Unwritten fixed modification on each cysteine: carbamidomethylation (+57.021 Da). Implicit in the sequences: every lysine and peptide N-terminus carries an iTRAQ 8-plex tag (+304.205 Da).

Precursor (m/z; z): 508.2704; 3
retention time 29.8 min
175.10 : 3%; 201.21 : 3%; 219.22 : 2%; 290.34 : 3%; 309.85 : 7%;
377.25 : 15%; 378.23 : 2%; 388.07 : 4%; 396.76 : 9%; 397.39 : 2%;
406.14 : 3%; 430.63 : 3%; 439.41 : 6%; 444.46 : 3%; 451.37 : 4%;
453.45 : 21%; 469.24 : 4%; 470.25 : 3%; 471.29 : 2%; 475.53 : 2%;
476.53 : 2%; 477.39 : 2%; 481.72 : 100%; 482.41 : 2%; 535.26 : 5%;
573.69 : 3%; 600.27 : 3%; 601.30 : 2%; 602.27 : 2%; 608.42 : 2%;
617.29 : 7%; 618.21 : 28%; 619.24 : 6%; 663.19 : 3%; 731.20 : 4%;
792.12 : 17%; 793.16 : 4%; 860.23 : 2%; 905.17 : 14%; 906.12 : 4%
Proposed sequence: TEQEIIQSDR (99%)
Elemental formula: C56[13C]7H107N18[15N]O24; Calculated monoisotopic mass: 1521.7942 Da; Precursor error: -3.1 ppm; Intensity explained: 49%; Backbone bonds with an ion: 8 of 9; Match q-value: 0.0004; Protein: Tuftelin-interacting protein 11 (Tfip11, Q5U2Y6); Residues: 331-340; Observed mass: 1521.789 Da
Ions assigned:
  175.10 y1
  377.25 y3
  618.21 y5
  309.85 y5^2
  731.20 y6
  860.23 y7
  430.63 y7^2
  406.14 b1
  535.26 b2
  663.19 b3
  792.12 b4
  396.76 b4^2
  905.17 b5
  453.45 b5^2
  617.29 b8^2
  619.24 y5 iso1
  793.16 b4 iso1
  906.12 b5 iso1

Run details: Sample organism: Rattus rattus. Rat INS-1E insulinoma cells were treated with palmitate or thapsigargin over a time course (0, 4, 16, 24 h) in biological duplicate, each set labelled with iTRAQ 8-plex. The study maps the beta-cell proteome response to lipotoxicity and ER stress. Sample conditions: material: INS-1E insulinoma cells; strain: INS-1E. Enzyme: trypsin. Mass spectrometer LTQ Orbitrap Velos, fragmentation CID. Expect fragment mass errors of up to 0.5 m/z.